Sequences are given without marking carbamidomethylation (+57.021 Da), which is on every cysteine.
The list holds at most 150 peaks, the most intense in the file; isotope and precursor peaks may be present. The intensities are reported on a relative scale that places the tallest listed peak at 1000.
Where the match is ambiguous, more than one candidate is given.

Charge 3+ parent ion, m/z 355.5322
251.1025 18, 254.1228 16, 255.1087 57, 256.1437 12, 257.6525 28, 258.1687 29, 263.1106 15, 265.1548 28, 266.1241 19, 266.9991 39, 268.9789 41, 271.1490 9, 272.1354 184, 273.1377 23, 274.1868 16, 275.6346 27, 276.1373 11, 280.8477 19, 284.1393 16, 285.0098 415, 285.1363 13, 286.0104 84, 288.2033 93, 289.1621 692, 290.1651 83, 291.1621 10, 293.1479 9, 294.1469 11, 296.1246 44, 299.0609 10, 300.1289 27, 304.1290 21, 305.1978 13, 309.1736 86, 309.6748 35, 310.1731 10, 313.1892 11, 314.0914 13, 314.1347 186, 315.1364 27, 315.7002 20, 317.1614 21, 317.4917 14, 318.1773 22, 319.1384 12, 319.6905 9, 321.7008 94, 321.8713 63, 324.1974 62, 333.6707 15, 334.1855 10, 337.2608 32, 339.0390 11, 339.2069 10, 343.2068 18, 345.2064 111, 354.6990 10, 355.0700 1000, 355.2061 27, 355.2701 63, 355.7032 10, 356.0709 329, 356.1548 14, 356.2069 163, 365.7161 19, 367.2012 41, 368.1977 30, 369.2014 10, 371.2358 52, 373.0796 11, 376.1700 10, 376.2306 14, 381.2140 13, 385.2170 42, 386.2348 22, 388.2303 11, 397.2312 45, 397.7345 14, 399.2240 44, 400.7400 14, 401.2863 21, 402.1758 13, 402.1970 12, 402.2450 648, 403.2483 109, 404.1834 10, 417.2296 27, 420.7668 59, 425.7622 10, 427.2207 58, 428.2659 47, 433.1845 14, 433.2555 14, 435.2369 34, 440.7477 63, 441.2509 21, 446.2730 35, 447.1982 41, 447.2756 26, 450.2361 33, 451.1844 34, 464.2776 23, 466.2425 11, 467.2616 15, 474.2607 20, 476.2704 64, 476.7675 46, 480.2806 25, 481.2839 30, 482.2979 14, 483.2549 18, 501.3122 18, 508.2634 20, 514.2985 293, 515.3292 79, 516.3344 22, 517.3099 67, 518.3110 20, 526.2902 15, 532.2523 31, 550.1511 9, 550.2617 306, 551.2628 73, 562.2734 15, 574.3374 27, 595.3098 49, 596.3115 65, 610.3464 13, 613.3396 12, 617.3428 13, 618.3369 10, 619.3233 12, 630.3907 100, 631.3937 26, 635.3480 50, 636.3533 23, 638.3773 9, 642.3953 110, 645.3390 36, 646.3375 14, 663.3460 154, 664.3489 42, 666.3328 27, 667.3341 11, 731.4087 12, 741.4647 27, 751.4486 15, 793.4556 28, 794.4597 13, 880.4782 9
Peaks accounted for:
ion	m/z
y2	289.1621
y3	402.2450
y4	515.3292
y4^2	258.1687
y6	731.4087
b3	334.1855
b4	435.2369
b5	550.2617
b5^2	275.6346
b6	663.3460
y2-H2O	271.1490
y2-NH3	272.1354
y3-NH3	385.2170
y8-H2O^2	474.2607
b5-H2O	532.2523
b6-H2O	645.3390
a6	635.3480
int(PTD-H2O)	296.1246
int(PTD)	314.1347
int(PTDL)	427.2207
y2-NH3+i	273.1377
b5^2+i	276.1373
y2+i	290.1651
int(PTD)+i	315.1364
y3+i	403.2483
y4+i	516.3344
b5+i	551.2628
a6+i	636.3533
b6-H2O+i	646.3375
b6+i	664.3489
Best candidate: VHPTDLLNR, 99%
Monoisotopic mass: 1063.5774 Da | Precursor error: -2.5 ppm | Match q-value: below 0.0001 | Protein match: ATPase AAA-type core domain-containing protein (MXAN_2986, Q1D828)

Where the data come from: The sample was taken from Myxococcus xanthus DK 1622. The sample: strain: DK1622 background; material: cells. The sample was digested using trypsin. Spectra from Orbitrap Exploris 480, fragmentation method HCD.